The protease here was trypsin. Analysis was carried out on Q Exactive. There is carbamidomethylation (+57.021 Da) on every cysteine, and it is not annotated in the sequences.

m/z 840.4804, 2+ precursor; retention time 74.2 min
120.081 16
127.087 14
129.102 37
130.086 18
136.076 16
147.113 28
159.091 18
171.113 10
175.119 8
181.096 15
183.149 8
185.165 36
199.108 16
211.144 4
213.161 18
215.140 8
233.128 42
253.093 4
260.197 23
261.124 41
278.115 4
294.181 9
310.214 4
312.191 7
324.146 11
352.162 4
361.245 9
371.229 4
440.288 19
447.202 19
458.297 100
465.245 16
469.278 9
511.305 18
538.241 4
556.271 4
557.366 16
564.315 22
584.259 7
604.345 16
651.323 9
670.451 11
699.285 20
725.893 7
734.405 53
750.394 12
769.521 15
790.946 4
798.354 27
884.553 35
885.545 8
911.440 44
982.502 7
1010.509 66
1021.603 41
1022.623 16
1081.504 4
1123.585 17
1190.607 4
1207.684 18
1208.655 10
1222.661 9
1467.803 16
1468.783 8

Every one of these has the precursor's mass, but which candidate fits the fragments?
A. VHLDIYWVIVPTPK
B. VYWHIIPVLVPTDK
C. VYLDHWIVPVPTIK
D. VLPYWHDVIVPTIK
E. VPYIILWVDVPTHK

D, peptide VLPYWHDVIVPTIK.

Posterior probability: 0.99
Interpreted peaks: 147.113 [y1]; 260.197 [y2]; 361.245 [y3]; 458.297 [y4]; 557.366 [y5]; 670.451 [y6]; 769.521 [y7]; 884.553 [y8]; 1021.603 [y9]; 511.305 [y9^2+]; 1207.684 [y10]; 604.345 [y10^2+]; 1467.803 [y12]; 734.405 [y12^2+]; 790.946 [y13^2+]; 213.161 [b2]; 310.214 [b3]; 911.440 [b7]; 1010.509 [b8]; 1123.585 [b9]; 1222.661 [b10]; 129.102 [y1-H2O]; 130.086 [y1-NH3]; 440.288 [y4-H2O]; 725.893 [y12-NH3^2+]; 185.165 [a2]; 171.113 [internal PT-CO]; 181.096 [internal PT-H2O]; 183.149 [internal LP-CO]; 199.108 [internal PT]; 211.144 [internal LP]; 215.140 [internal TI]; 233.128 [internal PY-CO]; 253.093 [internal HD]; 261.124 [internal PY]; 294.181 [internal PTI-H2O]; 312.191 [internal PTI]; 324.146 [internal WH]; 352.162 [internal HDV]; 447.202 [internal PYW]; 465.245 [internal HDVI]; 538.241 [internal WHDV]; 584.259 [internal PYWH]; 699.285 [internal PYWHD]; 798.354 [internal PYWHDV]; 136.076 [imm(Y)]; 159.091 [imm(W)]